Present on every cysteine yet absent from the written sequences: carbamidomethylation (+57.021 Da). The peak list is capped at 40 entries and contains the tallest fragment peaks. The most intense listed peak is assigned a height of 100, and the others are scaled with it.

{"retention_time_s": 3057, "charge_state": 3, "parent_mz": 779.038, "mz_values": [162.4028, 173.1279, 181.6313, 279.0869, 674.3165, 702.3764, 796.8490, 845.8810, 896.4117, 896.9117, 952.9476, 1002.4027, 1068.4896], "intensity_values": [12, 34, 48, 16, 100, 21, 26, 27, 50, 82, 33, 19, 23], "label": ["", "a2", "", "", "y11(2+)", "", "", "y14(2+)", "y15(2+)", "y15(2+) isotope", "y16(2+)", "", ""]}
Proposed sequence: SITEITVEDPNEAFDDLRDR, 60%

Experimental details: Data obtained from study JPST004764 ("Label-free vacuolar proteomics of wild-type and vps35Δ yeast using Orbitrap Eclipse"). Sample origin: Saccharomyces cerevisiae. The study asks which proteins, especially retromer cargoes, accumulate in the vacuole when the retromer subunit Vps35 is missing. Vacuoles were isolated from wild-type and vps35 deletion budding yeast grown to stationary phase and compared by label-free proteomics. The sample: strain: BY4741; material: isolated vacuoles; genotype: vps35 deletion; time: stationary phase. Digestion protease: trypsin. MS/MS on Orbitrap Eclipse, fragmentation by HCD.